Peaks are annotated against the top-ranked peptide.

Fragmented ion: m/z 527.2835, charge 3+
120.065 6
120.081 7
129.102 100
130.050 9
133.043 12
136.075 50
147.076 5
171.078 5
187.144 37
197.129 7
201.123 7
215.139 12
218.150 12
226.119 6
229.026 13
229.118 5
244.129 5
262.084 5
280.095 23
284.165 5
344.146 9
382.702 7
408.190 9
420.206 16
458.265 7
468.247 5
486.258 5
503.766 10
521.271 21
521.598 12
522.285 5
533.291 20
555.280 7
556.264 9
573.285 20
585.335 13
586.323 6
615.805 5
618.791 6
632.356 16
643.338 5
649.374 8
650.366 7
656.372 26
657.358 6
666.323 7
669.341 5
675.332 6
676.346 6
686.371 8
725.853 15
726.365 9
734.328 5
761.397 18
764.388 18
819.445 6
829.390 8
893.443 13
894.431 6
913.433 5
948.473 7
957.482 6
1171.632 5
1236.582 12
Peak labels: 218.150 is y2 +AK, 420.206 is y4 +SD, 533.291 is y5 +L, 632.356 is y6 +V, 761.397 is y7 +E, 726.365 is y13²⁺, 585.335 is b5, 656.372 is b6 +A, 819.445 is b7 +Y, 948.473 is b8 +E, 129.102 is y1-H2O, 201.123 is y2-NH3, 120.081 is b2-H2O²⁺, 284.165 is b5-H2O²⁺, 521.271 is parent-H2O³⁺, 521.598 is parent-NH3³⁺, 136.075 is immonium Y
Peptide candidates: {"KQISQAYEVLSDAK": "99%"}
Calculated mass: 1578.8253 Da
Matched intensity: 45%
Bond coverage: 8 of 13
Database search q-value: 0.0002
From protein: DnaJ homolog subfamily A member 1 (DNAJA1, P31689)
Residues: 46-59
Order not fixed by the main ion series: Q2-Q5, S11-D12, A13-K14
Probable second peptide in the scan: KTIDDLEDKLKC[Carbamidomethyl]T (3+, m/z 526.94): 120.065 is y1, 280.095 is y2, 408.190 is y3, 573.285 is b5, 686.371 is b6, 764.388 is y6

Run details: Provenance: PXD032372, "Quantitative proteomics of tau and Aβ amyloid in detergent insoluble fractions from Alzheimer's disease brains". organism=Homo sapiens. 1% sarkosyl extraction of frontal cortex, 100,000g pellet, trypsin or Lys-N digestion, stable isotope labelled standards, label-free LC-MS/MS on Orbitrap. Sample conditions: material: frontal cortex; clinical group: Alzheimer's disease. The proteins underwent Lys-N digestion. The instrument was Orbitrap Eclipse, and the fragmentation method was HCD.